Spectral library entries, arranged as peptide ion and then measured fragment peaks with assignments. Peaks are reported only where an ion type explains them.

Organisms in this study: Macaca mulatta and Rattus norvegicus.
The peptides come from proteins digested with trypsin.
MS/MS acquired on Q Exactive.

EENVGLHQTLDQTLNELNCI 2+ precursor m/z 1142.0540
218.057|64.9 internal-NC
226.080|27.5 internal-EN-H2O
228.132|62.7 internal-LN
244.091|100.0 internal-EN
331.140|38.7 y3-H2O
332.122|27.8 y3-NH3
349.150|26.1 y3
355.121|34.3 b3-H2O
357.174|88.1 internal-LDQ
373.132|32.8 b3
445.207|21.1 y4-NH3
458.224|27.0 internal-QTLD
724.337|38.6 b13-H2O²⁺
733.347|20.8 b13²⁺
779.359|40.6 b7
902.420|33.2 y8-NH3
907.417|40.5 b8
911.430|33.1 b16²⁺
990.453|21.6 b9-H2O
1008.473|40.1 b9
1103.531|41.0 b10-H2O
1121.551|47.4 b10
1218.567|25.3 b11-H2O
1236.581|70.3 b11
1346.616|23.6 b12-H2O
1364.635|64.7 b12
1447.675|46.8 b13-H2O
1465.690|45.6 b13
1560.756|45.9 b14-H2O
1578.758|46.3 b14
1692.806|23.5 b15
1693.817|28.1 b15 M+1
1821.846|31.8 b16
Confidence: 0.95

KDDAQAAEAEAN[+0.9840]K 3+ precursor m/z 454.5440
102.055|25.1 imm(E)
129.102|100.0 y1-H2O
130.086|24.6 y1-NH3
147.112|39.0 y1
226.119|14.9 b2-H2O
244.128|8.9 b2
262.140|13.0 y2
533.261|14.8 y5
558.256|8.2 b5
629.290|16.9 b6
662.298|16.1 y6
Confidence: 0.99

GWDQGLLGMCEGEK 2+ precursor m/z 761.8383
129.102|51.5 y1-H2O
130.086|22.1 y1-NH3
147.113|39.3 y1
159.092|17.3 imm(W)
216.113|49.2 a2
244.109|63.0 b2
301.114|17.3 internal-DQG
333.177|22.8 y3
359.133|20.4 b3
565.227|26.6 y5
696.267|22.9 y6
753.287|100.0 y7
866.371|80.1 y8
979.454|21.4 y9
1036.477|60.1 y10
1147.517|17.9 y11-NH3
1279.574|30.5 y12
Confidence: 0.99